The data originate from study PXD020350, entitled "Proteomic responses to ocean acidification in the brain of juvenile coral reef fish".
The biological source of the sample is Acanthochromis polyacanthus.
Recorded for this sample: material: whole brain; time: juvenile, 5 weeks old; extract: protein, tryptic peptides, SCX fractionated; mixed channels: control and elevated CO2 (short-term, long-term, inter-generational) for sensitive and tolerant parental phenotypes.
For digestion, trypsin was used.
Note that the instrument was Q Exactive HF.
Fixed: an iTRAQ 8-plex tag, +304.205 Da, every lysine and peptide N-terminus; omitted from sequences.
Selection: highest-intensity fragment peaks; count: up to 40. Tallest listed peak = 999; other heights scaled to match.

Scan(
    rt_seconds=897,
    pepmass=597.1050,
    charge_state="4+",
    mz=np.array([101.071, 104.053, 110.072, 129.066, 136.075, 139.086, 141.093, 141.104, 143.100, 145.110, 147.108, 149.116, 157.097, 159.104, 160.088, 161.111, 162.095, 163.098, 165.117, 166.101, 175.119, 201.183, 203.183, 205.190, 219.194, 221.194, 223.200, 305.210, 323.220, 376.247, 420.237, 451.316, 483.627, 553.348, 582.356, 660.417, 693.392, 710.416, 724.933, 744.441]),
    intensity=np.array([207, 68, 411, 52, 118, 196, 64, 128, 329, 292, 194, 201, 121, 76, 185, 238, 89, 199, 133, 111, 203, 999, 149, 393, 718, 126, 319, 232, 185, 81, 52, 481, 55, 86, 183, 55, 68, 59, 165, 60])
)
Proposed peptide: RKPDTIEVQQMK
P(correct): 0.99
Molecular formula: C83[13C]21H181N28[15N]3O29S | Precursor mass error: -2.9 ppm | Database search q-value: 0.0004 | Precursor neutral mass: 2384.391 Da | Order taken from the database: R1-D4, T5-I6, V8-Q9
Annotation: 451.32 y1; 582.36 y2; 710.42 y3; 553.35 b4^2+; 660.42 b6^2+; 724.93 b7^2+; 483.63 b7^3+; 693.39 y3-NH3; 101.07 immonium Q; 104.05 immonium M; 305.21 cleaved tag